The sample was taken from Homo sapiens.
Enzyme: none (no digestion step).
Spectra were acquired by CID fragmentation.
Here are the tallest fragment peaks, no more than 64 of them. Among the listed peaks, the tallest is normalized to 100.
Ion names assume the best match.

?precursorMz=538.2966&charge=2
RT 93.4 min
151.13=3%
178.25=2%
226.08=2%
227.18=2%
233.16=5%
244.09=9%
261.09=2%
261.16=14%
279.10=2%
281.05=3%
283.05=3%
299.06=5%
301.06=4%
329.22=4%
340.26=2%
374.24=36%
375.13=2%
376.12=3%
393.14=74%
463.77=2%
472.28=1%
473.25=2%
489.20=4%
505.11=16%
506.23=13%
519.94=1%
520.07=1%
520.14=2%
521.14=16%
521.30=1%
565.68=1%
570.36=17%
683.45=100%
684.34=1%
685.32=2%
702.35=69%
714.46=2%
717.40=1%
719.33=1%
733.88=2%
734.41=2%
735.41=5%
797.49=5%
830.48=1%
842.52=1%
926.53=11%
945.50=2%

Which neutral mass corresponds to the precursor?
The neutral mass is 1074.579 Da, from (m/z − 1.00728) × 2.

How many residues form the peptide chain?
It has 9 residues.

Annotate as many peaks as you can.
m/z 279.10: y2+ +EM
m/z 393.14: y3+ +N
m/z 506.23: y4+ +I
m/z 702.35: y6+ +PV
m/z 261.16: b2+ +FL
m/z 374.24: b3+ +L
m/z 570.36: b5+ +PV
m/z 683.45: b6+ +I
m/z 797.49: b7+ +N
m/z 926.53: b8+ +E
m/z 261.09: y2-H2O+
m/z 375.13: y3-H2O+
m/z 376.12: y3-NH3+
m/z 489.20: y4-NH3+
m/z 684.34: y6-H2O+
m/z 685.32: y6-NH3+
m/z 233.16: a2+
m/z 226.08: internal NE-H2O
m/z 227.18: internal LL
m/z 244.09: internal NE

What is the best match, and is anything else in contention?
{"FLLPVINEM": "99%"}

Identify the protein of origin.
MORF4 family-associated protein 1-like 1 (MRFAP1L1, Q96HT8), residues 27 to 35; the same sequence is also encoded elsewhere (other genes: 1).